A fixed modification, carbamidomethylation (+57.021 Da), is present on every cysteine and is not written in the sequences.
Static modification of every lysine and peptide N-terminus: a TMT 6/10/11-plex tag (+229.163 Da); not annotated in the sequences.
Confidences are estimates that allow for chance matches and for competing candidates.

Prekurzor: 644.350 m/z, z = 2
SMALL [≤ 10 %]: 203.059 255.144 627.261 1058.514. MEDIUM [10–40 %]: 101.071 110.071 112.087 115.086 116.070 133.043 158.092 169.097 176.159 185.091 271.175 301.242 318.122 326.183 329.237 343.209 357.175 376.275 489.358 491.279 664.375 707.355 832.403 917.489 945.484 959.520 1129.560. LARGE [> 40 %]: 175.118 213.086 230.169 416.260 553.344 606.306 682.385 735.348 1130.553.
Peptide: NFDEPLPAR
Est. probability: 99%
Modified residues: only the fixed ones; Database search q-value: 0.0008; Measured neutral mass: 1286.685 Da
Ion assignments:
| m/z | ion |
|---|---|
| 175.118 | y1 |
| 230.169 | whole tag |
| 606.306 | b3 |
| 553.344 | y5 |
| 682.385 | y6 |
| 735.348 | b4 |
| 326.183 | y3-NH3 |
| 158.092 | y1-NH3 |
| 945.484 | b6 |
| 343.209 | y3 |
| 917.489 | a6 |
| 707.355 | a4 |
| 169.097 | int PA |
| 491.279 | b2 |
| 112.087 | immonium R-NH3 |
| 664.375 | y6-H2O |
| 832.403 | b5 |

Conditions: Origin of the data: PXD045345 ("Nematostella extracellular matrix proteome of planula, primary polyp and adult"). The sample was prepared from Nematostella vectensis. The sample: material: decellularized mesoglea (extracellular matrix). Protease: trypsin. Acquisition was done on Q Exactive.